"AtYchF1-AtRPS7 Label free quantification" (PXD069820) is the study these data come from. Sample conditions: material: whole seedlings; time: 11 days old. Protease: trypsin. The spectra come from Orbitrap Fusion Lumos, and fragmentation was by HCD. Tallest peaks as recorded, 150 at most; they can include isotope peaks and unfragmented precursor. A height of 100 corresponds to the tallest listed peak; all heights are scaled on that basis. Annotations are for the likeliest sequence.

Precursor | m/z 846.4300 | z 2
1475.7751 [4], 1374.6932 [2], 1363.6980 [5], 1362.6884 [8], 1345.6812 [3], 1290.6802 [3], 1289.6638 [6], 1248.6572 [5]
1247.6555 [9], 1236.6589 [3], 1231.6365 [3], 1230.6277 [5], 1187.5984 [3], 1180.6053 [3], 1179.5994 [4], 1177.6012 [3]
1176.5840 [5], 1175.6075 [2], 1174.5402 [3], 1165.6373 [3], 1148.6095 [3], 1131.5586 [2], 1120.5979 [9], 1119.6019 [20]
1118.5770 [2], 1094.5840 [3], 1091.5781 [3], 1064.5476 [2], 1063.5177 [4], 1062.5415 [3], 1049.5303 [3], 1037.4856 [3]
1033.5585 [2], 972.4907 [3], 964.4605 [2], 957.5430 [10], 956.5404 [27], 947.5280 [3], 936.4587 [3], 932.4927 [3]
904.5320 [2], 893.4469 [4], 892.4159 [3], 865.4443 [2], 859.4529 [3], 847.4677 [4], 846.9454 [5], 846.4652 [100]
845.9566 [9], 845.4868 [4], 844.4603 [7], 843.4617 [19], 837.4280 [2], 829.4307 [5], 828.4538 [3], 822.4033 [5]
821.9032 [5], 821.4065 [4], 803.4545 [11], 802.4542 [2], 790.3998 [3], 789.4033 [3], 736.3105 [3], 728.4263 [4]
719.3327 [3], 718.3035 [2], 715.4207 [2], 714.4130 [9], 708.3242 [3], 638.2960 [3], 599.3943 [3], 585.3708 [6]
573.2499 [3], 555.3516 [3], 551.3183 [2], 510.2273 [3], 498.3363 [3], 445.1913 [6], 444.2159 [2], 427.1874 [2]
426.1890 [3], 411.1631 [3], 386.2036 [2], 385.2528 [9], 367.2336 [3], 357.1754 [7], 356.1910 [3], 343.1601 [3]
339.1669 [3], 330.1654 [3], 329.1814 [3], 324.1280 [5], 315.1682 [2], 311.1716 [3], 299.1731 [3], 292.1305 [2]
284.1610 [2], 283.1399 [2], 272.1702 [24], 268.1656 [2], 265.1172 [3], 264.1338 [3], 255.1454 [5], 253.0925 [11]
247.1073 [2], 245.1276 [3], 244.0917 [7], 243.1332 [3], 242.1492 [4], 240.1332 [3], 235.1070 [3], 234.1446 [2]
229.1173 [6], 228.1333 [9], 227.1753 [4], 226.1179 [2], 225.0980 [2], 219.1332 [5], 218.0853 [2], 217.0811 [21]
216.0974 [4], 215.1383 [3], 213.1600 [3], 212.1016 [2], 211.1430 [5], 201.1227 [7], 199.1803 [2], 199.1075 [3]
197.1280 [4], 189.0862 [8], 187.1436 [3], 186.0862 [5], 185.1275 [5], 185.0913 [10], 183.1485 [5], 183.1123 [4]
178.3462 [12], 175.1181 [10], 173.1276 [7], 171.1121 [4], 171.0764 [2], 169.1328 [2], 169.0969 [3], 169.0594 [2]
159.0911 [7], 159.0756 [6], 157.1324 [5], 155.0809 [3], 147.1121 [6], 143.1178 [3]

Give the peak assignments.
175.12  y1
189.09  a2
217.08  b2
218.09  b2+i
255.15  y2-17
272.17  y2
330.17  b3
357.18  int LDQ
385.25  y3
445.19  b4
498.34  y4
573.25  b5
585.37  y5
714.41  y6
715.42  y6+i
718.30  b6-18
736.31  b6
837.43  p-18^2
843.46  y7
844.46  y7+i
956.54  y8
957.54  y8+i
1119.60  y9
1120.60  y9+i
1230.63  y10-17
1231.64  y10-17+i
1247.66  y10
1248.66  y10+i
1362.69  y11
1363.70  y11+i
1475.78  y12

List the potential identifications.
SELDQYLEESLIPR
Certainty: 0.90
Lower-ranked matches: none